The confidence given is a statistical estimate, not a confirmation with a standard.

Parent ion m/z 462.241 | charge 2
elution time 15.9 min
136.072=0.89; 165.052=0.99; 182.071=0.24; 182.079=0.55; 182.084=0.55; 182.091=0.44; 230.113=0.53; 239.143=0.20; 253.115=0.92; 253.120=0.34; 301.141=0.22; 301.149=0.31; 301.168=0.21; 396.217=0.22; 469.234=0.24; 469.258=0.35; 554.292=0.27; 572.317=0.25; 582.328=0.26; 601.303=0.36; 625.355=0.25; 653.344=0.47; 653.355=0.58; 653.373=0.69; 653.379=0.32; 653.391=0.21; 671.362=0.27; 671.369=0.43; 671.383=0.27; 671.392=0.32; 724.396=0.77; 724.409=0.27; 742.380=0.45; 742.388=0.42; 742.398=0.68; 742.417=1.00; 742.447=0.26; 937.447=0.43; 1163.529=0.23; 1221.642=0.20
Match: TQALASVAY
Chance of being right: 99%
Modified residues: none
Formula: C41H66N10O14
Calculated mass: 922.4760 Da
Bonds covered: 5 of 8
Protein: ABI gene family member 3 (ABI3, Q9P2A4)
Organism: Homo sapiens
Peaks accounted for: 742.417 is b8+, 724.396 is b8-H2O+, 653.355 is b7-H2O+, 182.079 is y1+, 230.113 is b2+, 671.369 is b7+, 253.120 is y2+, 301.149 is b3+, 554.292 is b6-H2O+, 572.317 is b6+, 396.217 is b4-H2O+

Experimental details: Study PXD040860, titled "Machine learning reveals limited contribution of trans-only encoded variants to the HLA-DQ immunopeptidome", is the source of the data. The sample analysed here came from Homo sapiens. Recorded for this sample: run type: fraction series; strain: IHW09060; material: HLA-homozygous B lymphoblastoid cells; medium: RPMI with 15% fetal bovine serum and sodium pyruvate; extract: HLA-DQ-bound peptides (SPVL3 antibody affinity eluate); fraction: RP-HPLC fraction 19. Enzyme field: none; sample not digested. Acquisition was done on TripleTOF 5600.